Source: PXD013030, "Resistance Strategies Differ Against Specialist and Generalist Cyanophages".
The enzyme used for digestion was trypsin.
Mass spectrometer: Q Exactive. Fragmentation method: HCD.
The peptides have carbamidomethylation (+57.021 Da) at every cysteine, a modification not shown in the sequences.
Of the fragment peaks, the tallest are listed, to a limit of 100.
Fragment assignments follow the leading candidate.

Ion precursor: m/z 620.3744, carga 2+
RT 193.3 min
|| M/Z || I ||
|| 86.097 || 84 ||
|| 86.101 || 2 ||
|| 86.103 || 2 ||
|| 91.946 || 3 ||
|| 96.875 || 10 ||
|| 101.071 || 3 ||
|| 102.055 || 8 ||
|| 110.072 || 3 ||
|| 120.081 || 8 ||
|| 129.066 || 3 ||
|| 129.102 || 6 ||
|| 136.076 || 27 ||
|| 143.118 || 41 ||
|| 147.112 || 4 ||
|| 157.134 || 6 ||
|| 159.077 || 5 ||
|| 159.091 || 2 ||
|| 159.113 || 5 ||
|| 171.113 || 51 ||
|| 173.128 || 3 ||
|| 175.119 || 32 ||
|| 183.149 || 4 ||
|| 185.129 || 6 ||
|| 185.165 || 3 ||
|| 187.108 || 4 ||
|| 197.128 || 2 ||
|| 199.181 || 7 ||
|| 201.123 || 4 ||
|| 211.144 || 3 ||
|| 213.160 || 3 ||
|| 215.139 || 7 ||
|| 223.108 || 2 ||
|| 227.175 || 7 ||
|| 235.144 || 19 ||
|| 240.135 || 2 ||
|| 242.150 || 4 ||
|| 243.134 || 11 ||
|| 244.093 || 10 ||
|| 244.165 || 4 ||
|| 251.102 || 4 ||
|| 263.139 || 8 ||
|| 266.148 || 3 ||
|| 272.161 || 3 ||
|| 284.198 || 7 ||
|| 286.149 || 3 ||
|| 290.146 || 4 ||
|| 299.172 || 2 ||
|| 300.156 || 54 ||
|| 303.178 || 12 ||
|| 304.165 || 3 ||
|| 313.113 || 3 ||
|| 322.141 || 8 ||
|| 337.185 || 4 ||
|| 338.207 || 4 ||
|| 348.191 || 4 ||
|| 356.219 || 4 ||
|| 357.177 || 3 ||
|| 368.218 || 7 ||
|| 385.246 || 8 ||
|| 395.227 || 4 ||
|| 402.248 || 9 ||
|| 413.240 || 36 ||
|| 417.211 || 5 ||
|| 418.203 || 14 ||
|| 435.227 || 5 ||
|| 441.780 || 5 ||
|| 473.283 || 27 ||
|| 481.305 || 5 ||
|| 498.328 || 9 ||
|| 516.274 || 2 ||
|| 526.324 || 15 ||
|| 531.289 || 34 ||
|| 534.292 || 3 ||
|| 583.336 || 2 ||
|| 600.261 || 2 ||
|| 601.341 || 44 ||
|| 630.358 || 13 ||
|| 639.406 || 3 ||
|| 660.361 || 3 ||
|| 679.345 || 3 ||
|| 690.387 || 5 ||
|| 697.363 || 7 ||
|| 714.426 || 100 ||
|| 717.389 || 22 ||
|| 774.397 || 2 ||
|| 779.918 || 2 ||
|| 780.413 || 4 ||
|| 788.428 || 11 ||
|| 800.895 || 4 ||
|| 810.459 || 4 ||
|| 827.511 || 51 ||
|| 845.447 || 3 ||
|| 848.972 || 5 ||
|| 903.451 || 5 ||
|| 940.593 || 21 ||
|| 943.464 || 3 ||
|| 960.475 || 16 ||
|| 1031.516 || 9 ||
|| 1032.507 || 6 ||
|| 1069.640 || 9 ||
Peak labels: 175.119 = y1, 303.178 = y2, 402.248 = y3, 473.283 = y4, 601.341 = y5, 714.426 = y6, 827.511 = y7, 940.593 = y8, 1069.640 = y9, 171.113 = b2, 300.156 = b3, 413.240 = b4, 526.324 = b5, 639.406 = b6, 286.149 = y2-NH3, 395.227 = b4-H2O, 143.118 = a2, 272.161 = a3, 385.246 = a4, 498.328 = a5, 199.181 = internal LI-CO, 215.139 = internal LE-CO, 227.175 = internal LI, 242.150 = internal LQ, 243.134 = internal LE, 299.172 = internal QAV, 338.207 = internal LEL-H2O, 356.219 = internal LEL, 86.097 = immonium L/I, 101.071 = immonium Q, 102.055 = immonium E
Peptide: GLELILQAVQR [99%]
Formula: C55H98N16O16
Mass error: -0.3 ppm
Intensity explained: 62%
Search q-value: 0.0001
Residues whose order the peaks leave open: G1-L2